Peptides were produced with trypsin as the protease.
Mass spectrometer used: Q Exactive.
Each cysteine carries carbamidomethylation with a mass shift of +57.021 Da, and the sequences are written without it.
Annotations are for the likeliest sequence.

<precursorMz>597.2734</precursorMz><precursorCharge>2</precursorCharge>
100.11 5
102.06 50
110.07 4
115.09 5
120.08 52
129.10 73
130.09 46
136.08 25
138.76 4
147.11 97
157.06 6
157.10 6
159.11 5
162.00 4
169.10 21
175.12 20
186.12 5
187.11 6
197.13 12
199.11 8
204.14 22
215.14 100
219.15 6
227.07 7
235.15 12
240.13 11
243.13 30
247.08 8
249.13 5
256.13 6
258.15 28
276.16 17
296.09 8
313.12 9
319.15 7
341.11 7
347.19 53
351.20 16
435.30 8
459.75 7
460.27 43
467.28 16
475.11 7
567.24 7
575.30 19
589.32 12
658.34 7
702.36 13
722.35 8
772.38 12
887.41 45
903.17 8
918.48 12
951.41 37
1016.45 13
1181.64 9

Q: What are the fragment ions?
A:
* 147.11 = y1
* 276.16 = y2
* 347.19 = y3
* 460.27 = y4
* 575.30 = y5
* 951.41 = y8
* 243.13 = b2
* 129.10 = y1-H2O
* 130.09 = y1-NH3
* 258.15 = y2-H2O
* 658.34 = y6-CH4SO
* 772.38 = y7-CH4SO
* 887.41 = y8-CH4SO
* 1016.45 = y9-CH4SO
* 215.14 = a2
* 102.06 = immonium E

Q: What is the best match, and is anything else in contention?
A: LEDNM[Oxidation]DLAEK - almost certain, 99%

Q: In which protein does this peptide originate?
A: Asparagine--tRNA ligase (asnS, A0AA87TEW4, Treponema medium), residues 266 to 275.